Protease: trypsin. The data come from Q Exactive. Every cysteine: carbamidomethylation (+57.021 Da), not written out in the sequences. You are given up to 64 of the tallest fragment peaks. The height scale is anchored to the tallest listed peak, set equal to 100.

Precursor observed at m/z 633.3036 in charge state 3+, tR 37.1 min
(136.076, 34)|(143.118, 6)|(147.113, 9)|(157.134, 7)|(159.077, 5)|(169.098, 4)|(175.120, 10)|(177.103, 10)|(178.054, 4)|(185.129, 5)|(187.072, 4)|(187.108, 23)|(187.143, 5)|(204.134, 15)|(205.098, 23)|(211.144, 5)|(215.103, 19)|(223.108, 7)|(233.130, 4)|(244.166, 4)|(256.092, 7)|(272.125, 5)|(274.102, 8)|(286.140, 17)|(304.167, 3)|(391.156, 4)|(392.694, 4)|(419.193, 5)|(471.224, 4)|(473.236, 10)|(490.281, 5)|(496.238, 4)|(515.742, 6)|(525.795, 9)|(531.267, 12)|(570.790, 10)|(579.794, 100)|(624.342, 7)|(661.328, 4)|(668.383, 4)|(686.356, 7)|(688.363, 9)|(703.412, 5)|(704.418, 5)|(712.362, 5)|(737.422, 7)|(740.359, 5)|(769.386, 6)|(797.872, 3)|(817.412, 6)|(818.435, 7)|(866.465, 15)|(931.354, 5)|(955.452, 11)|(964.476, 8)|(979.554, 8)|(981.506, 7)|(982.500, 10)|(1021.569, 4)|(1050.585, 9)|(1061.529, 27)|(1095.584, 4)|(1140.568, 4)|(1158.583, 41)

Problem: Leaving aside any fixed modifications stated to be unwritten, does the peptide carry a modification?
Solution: No modifications to list.

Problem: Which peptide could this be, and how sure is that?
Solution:
#1 FGVDASYPPFESKGPDGK [99%]

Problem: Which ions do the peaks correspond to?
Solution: 579.794 -> y11++, 1158.583 -> y11, 136.076 -> Imm-Y, 1061.529 -> y10, 187.108 -> y2-NH3, 205.098 -> b2, 215.103 -> int VD, 286.140 -> int VDA, 204.134 -> y2, 531.267 -> y10++, 570.790 -> y11-H2O++, 177.103 -> a2, 473.236 -> y5, 147.113 -> y1, 688.363 -> y7, 274.102 -> int DAS, 964.476 -> y9, 686.356 -> int PPFESK, 256.092 -> int DAS-H2O, 817.412 -> y8, 740.359 -> y14++, 159.077 -> int AS, 272.125 -> int GVD, 419.193 -> b4, 661.328 -> y12++, 1140.568 -> y11-H2O, 187.072 -> int DA, 471.224 -> int PPFE, 304.167 -> b3, 797.872 -> y15++

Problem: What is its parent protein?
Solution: ABC transporter substrate-binding protein (C5615_14690, A0A2S8ITP4, Burkholderia cepacia), residues 30 to 47 (other genes whose proteins hold it: 10).

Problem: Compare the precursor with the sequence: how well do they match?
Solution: Against the calculated m/z of 633.3037, the error is -0.2 ppm.

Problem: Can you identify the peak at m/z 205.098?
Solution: m/z: 205.098 | Ion: b2 | Description: the first 2 residues (FG), charge 1+